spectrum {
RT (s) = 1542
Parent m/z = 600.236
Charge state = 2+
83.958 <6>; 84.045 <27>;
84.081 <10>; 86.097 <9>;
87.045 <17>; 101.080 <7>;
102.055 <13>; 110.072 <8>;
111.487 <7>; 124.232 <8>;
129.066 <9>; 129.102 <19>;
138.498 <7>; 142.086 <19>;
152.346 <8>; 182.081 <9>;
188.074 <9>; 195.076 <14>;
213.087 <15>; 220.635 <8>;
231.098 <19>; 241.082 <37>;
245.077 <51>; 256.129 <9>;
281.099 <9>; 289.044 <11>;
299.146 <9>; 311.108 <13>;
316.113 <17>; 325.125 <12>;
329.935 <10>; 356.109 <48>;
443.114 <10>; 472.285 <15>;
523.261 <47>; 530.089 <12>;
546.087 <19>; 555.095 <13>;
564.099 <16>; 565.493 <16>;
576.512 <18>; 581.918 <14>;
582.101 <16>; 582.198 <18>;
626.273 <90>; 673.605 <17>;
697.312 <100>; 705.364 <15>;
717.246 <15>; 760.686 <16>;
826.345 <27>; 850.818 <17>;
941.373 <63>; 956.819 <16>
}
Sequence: EEDEACGRQY
Probability: 0.99
Modified residues: none | Monoisotopic mass: 1198.4561 Da | Explained intensity: 51% | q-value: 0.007 | Protein match: Junction plakoglobin (JUP, P14923) | Location: 44-53 | Neutral mass: 1198.457 Da | Order not fixed by the main ion series: G7-Q9
Fragment annotation: 84.045 (imm E-H2O), 102.055 (a1), 182.081 (y1), 231.098 (a2), 241.082 (b2-H2O), 245.077 (internal ED), 316.113 (internal DEA), 356.109 (b3-H2O), 523.261 (y4), 626.273 (y5), 697.312 (y6), 826.345 (y7), 941.373 (y8)

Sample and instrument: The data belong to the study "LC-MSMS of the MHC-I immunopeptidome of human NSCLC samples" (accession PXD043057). The material is from Homo sapiens. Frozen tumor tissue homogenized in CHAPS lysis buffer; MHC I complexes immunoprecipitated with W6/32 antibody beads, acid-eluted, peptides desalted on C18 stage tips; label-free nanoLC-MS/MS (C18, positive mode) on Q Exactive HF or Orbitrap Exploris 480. Sample conditions: material: lung tumor tissue; clinical group: non-small cell lung carcinoma; extract: MHC class I immunoprecipitation (W6/32), eluted peptides. The spectra come from peptides that were not subjected to protease digestion.